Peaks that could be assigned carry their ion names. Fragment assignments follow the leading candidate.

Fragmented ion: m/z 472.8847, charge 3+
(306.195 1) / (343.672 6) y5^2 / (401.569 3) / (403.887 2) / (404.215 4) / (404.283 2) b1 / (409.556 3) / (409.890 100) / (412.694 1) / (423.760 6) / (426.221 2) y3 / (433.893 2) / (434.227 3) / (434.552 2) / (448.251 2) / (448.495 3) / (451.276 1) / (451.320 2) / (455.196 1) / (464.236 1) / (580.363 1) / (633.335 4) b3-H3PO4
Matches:
#1 [+304.2071]-VC[+57.0215]S[+79.9663]PYNHR - probable, 90%
Modified residues: a TMTpro tag on the N-terminus, carbamidomethylation on C2 and phosphorylation on S3
Formula: C51[13C]7H91N16[15N]2O19PS
Monoisotopic mass: 1415.6342 Da
Bonds covered: 3 of 7
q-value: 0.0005
Protein: E3 ubiquitin-protein ligase Topors (Topors, Q80Z37)
Location: 583-590
Species: Mus musculus
Measured neutral mass: 1415.632 Da

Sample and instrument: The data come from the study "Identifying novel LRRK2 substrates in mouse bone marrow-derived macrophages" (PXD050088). Sample organism: Mus musculus. Cells lysed in urea buffer, reduced, alkylated, digested with LysC and trypsin, TMTpro 16-plex labelled and pooled. Phosphopeptides enriched by sequential metal oxide affinity chromatography (SMOAC), basic reversed-phase fractionated, analysed on an Orbitrap Eclipse with HCD MS2 or SPS MS3. Sample conditions: material: bone marrow-derived macrophages. Protease for the digest: trypsin. The instrument was Orbitrap Eclipse, and the fragmentation method was CID.